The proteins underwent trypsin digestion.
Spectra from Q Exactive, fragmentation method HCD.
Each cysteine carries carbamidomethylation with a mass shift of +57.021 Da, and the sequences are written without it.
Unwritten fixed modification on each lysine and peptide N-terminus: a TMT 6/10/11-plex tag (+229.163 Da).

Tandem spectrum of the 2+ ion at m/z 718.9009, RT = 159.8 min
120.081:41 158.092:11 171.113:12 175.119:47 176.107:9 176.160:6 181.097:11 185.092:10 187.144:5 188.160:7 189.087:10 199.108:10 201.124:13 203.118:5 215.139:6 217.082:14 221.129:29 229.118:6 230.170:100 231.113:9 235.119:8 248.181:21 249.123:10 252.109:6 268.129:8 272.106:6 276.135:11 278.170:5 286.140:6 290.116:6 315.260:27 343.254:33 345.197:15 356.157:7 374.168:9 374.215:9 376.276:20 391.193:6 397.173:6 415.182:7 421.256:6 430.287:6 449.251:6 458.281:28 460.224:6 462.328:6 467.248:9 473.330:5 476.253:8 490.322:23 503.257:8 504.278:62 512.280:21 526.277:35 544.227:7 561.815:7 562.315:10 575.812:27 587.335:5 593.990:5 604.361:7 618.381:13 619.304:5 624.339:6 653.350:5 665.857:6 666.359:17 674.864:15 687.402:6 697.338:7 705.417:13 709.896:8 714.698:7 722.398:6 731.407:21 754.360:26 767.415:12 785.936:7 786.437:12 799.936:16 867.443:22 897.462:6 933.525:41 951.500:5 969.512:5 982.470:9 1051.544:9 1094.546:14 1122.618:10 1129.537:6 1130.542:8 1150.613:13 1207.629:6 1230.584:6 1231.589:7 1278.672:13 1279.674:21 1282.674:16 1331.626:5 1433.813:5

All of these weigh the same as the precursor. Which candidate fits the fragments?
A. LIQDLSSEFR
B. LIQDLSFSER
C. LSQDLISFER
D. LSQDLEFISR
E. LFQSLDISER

Answer: E, LFQSLDISER.

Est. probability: 99%
Matched peaks: y1 = 175.119; y3 = 391.193; y4 = 504.278; y5 = 619.304; y9 = 1094.546; b1 = 343.254; b2 = 490.322; b3 = 618.381; b4 = 705.417; b6 = 933.525; y1-NH3 = 158.092; y3-NH3 = 374.168; b4-H2O = 687.402; a1 = 315.260; a2 = 462.328; prec-H2O(2+) = 709.896; internal FQSL = 476.253; imm(F) = 120.081; tag ion = 230.170